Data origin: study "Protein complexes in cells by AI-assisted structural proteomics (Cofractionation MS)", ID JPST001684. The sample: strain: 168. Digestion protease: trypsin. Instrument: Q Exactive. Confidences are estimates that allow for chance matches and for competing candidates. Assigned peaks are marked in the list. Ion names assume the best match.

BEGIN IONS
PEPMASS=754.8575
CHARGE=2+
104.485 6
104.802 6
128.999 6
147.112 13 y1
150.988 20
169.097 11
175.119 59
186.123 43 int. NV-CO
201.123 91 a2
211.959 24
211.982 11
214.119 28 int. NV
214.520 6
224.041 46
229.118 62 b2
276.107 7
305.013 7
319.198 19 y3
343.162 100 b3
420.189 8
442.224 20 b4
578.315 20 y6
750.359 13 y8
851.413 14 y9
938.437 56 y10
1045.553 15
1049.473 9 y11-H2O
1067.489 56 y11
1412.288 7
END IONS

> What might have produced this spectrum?
1. DLNVESTGDTSAATK (prob. 99%)

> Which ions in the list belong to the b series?
b2, b3 and b4.

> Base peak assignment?
m/z: 343.162 | Ion: b3 | Description: the first 3 residues (DLN), charge 1+

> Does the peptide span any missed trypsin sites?
Zero.